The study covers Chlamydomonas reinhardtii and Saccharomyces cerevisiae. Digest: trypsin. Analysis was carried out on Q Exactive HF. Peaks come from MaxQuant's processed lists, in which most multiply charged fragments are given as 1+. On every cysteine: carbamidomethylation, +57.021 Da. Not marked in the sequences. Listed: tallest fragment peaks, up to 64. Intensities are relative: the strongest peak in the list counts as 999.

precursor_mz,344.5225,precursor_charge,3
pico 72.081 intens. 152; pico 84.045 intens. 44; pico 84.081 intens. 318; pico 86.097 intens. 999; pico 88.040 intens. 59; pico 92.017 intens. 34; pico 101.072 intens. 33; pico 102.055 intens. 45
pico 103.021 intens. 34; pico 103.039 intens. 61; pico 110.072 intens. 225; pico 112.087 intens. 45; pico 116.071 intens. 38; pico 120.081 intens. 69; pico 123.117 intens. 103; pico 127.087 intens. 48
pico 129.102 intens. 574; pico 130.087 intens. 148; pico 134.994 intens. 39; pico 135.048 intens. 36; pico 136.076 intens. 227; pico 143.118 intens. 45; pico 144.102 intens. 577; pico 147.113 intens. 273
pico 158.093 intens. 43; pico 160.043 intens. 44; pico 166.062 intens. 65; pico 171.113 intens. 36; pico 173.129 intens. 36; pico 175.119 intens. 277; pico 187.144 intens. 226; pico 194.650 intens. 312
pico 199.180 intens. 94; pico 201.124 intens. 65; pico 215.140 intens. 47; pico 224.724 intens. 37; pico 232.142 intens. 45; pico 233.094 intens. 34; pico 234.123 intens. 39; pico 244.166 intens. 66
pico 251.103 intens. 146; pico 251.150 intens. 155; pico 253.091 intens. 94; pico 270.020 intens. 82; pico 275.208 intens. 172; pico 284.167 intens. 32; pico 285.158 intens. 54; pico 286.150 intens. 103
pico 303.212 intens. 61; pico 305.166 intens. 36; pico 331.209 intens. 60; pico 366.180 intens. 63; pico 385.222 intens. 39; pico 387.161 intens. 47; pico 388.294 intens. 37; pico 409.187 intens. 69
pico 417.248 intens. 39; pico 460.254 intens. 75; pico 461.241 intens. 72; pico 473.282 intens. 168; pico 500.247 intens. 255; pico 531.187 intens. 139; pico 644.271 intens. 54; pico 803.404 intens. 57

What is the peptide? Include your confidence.
LHDYDLKK [98%]

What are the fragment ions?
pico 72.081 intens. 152 ?; pico 84.045 intens. 44 ?; pico 84.081 intens. 318 K-NH3 immonium; pico 86.097 intens. 999 L/I immonium; pico 88.040 intens. 59 D immonium; pico 92.017 intens. 34 ?; pico 101.072 intens. 33 ?; pico 102.055 intens. 45 ?
pico 103.021 intens. 34 ?; pico 103.039 intens. 61 ?; pico 110.072 intens. 225 H immonium; pico 112.087 intens. 45 ?; pico 116.071 intens. 38 ?; pico 120.081 intens. 69 ?; pico 123.117 intens. 103 ?; pico 127.087 intens. 48 ?
pico 129.102 intens. 574 y1-H2O; pico 130.087 intens. 148 y1-NH3; pico 134.994 intens. 39 ?; pico 135.048 intens. 36 ?; pico 136.076 intens. 227 Y immonium; pico 143.118 intens. 45 ?; pico 144.102 intens. 577 ?; pico 147.113 intens. 273 y1
pico 158.093 intens. 43 ?; pico 160.043 intens. 44 ?; pico 166.062 intens. 65 ?; pico 171.113 intens. 36 ?; pico 173.129 intens. 36 ?; pico 175.119 intens. 277 ?; pico 187.144 intens. 226 ?; pico 194.650 intens. 312 y3++
pico 199.180 intens. 94 ?; pico 201.124 intens. 65 ?; pico 215.140 intens. 47 ?; pico 224.724 intens. 37 ?; pico 232.142 intens. 45 ?; pico 233.094 intens. 34 ?; pico 234.123 intens. 39 ?; pico 244.166 intens. 66 ?
pico 251.103 intens. 146 ?; pico 251.150 intens. 155 b2; pico 253.091 intens. 94 ?; pico 270.020 intens. 82 ?; pico 275.208 intens. 172 y2; pico 284.167 intens. 32 ?; pico 285.158 intens. 54 ?; pico 286.150 intens. 103 ?
pico 303.212 intens. 61 ?; pico 305.166 intens. 36 ?; pico 331.209 intens. 60 ?; pico 366.180 intens. 63 b3; pico 385.222 intens. 39 ?; pico 387.161 intens. 47 ?; pico 388.294 intens. 37 y3; pico 409.187 intens. 69 ?
pico 417.248 intens. 39 ?; pico 460.254 intens. 75 ?; pico 461.241 intens. 72 ?; pico 473.282 intens. 168 ?; pico 500.247 intens. 255 ?; pico 531.187 intens. 139 internal HDYD; pico 644.271 intens. 54 b5; pico 803.404 intens. 57 ?

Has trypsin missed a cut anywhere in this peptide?
Missed cleavage count: 1; located after K7.